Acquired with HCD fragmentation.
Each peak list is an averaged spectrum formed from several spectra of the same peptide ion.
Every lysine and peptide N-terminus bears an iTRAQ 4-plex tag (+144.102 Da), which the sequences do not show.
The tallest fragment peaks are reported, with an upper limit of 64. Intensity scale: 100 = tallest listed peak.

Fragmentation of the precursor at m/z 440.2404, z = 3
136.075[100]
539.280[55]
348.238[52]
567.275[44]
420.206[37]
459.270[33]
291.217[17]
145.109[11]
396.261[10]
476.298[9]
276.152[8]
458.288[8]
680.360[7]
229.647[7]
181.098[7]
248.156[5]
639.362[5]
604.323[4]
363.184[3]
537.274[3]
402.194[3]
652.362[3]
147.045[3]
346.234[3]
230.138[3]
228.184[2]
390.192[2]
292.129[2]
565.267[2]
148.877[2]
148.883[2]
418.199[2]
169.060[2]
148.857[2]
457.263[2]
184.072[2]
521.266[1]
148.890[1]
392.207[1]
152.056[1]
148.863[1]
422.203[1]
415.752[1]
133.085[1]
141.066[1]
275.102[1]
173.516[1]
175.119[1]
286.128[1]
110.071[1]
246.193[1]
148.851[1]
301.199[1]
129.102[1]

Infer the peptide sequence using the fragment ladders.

Precursor m/z 440.2404 at 3+ works out to 1317.699 Da neutral mass.

y series, read from the C-terminus, beginning at water plus a proton (19.018):
y1 291.217: +272.199 = K(+144.10)
y2 348.238: +57.021 = G
y3 476.298: +128.060 = Q
y4 639.362: +163.064 = Y
From the end of the y ladder to the whole peptide (MH+): 679.34 = a gap, left open

b ladder, read from the N-terminal end, beginning with a proton (1.007):
b1 276.152: +275.145 = M with the terminal +144.10
b2 363.184: +87.032 = S
b3 420.206: +57.022 = G
b4 567.275: +147.069 = F
b5 680.360: +113.085 = L/I

The spectrum is assigned to MSGFIYQGK, calculated mass 1317.699 Da. Note that the steps do not separate L from I.

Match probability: 0.99
What each peak is: immonium Y (136.075); intact tag (145.109); y3-NH3^2+ (230.138); a1 (248.156); b1 (276.152); y1 (291.217); internal-YQ (292.129); y2 (348.238); b2 (363.184); a3 (392.207); b3-H2O (402.194); b3 (420.206); y3-H2O (458.288); y3-NH3 (459.270); y3 (476.298); a4 (539.280); b4 (567.275); y4 (639.362); a5 (652.362); b5 (680.360)